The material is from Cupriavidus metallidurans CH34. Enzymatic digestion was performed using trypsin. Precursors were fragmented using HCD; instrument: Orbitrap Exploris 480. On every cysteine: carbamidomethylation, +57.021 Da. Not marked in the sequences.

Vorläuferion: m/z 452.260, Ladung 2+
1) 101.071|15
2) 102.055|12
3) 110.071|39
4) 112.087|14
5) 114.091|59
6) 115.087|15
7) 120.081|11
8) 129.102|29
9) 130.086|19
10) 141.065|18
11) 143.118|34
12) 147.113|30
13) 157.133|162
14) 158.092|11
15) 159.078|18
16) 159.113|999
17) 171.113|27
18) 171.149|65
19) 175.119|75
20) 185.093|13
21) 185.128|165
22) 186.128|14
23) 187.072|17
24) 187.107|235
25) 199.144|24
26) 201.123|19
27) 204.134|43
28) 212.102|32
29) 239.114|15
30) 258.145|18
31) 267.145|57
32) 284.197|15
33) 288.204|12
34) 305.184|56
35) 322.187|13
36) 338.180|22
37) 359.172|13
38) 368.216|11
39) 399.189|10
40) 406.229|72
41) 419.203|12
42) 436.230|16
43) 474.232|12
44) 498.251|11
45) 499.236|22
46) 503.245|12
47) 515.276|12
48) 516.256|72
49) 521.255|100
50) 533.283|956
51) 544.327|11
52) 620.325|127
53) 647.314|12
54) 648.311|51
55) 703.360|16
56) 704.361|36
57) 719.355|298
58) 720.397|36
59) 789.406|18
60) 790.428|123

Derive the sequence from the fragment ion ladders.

Precursor m/z = 452.260, charge = 2+, neutral mass = 902.505 Da.

y ladder (C-terminus first), start = water + proton (19.018):
y1 147.113: +128.095 = K
y2 204.134: +57.021 = G
y3 305.184: +101.050 = T
y4 406.229: +101.045 = T
y5 521.255: +115.026 = D
y6 620.325: +99.070 = V
y8 790.428: +170.103 = maybe A + V, or G + L/I; order not shown
Whole peptide (MH+) minus the last y ion: 113.08 = L/I

With a proton (1.007) as the starting point, the b ladder from the N-terminus reads:
b2 185.128: +184.121 = maybe A + L/I; order not shown
b3 284.197: +99.069 = V

Joining the ladders at b 185.128 and y 790.428: 71.04 = A

The spectrum is assigned to IAVVDTTGK, calculated mass 902.507 Da. Caveat: nothing in these steps tells L from I.

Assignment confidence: 0.99
Peaks accounted for: 147.11 is y(1) | 204.13 is y(2) | 305.18 is y(3) | 406.23 is y(4) | 521.26 is y(5) | 620.33 is y(6) | 790.43 is y(8) | 185.13 is b(2) | 284.20 is b(3) | 129.10 is y(1)-H2O | 130.09 is y(1)-NH3 | 187.11 is y(2)-NH3 | 503.25 is y(5)-H2O | 157.13 is a(2)
Looks chimeric with: SVADPNFR, 2+, precursor 453.23. Ions: 175.12 is y(1) | 258.15 is b(3) | 322.19 is y(2) | 436.23 is y(3) | 533.28 is y(4) | 648.31 is y(5)